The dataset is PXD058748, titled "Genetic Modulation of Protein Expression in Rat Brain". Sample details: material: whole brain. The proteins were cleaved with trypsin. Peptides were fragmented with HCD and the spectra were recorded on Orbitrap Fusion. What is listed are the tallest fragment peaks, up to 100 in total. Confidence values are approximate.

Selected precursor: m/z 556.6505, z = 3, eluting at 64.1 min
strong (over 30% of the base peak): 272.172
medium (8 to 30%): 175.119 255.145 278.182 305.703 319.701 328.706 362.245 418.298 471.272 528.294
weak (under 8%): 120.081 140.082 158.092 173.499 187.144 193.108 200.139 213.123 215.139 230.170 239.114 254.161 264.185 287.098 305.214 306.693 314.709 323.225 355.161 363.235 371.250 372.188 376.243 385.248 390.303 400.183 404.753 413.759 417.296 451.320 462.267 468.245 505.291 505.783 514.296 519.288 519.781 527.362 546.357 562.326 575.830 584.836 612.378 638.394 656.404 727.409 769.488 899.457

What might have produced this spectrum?
[+304.2071]-LHTLGDNLLDPR, probability 99%

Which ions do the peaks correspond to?
y(1)-NH3 (158.092), y(1) (175.119), TL-CO internal (187.144), TL internal (215.139), HT internal (239.114), y(2)-H2O (254.161), y(2)-NH3 (255.145), y(2) (272.172), b(2)^2 (278.182), GDN internal (287.098), intact tag (305.214), b(3)-H2O^2 (319.701), b(3)^2 (328.706), b(4)-H2O^2 (376.243), b(4)^2 (385.248), a(1) (390.303), LGDN internal (400.183), b(5)-H2O^2 (404.753), b(5)^2 (413.759), b(1) (418.298), b(6)-H2O^2 (462.267), b(6)^2 (471.272), b(7)-H2O^2 (519.288), b(7)-NH3^2 (519.781), a(2) (527.362), b(7)^2 (528.294), b(8)-H2O^2 (575.830), b(8)^2 (584.836), b(3)-H2O (638.394), b(3) (656.404), y(6) (727.409), b(4) (769.488), y(8) (899.457)